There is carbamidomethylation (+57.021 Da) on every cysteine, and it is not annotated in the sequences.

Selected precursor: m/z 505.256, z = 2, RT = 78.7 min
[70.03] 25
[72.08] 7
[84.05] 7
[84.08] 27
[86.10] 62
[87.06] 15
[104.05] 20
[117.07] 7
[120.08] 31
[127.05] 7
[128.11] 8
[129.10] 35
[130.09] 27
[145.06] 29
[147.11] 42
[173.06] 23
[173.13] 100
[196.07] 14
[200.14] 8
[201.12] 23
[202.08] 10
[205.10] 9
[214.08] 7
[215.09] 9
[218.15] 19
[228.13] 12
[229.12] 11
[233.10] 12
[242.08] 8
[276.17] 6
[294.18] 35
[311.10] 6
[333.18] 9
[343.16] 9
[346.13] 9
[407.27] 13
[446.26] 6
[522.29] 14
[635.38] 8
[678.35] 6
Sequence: SIMTMLDAK
Match probability: 99%
Formula: C42H76N10O14S2; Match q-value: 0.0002
Fragment matches: imm K-NH3 84.08 | imm L/I 86.10 | imm M 104.05 | y1-H2O 129.10 | y1-NH3 130.09 | y1 147.11 | a2 173.13 | y2-H2O 200.14 | b2 201.12 | internal-MT-CO 205.10 | internal-MT-H2O 215.09 | y2 218.15 | internal-LD 229.12 | internal-MT 233.10 | y3 333.18 | y4 446.26 | y6 678.35

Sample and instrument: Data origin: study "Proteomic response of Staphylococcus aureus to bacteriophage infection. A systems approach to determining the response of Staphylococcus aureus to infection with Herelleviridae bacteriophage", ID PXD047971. Derived from Staphylococcus aureus. Conditions of this sample: strain: SA191REV (sequence type 239); material: cells; medium: LB. The enzyme used for digestion was trypsin. MS used: Q Exactive HF.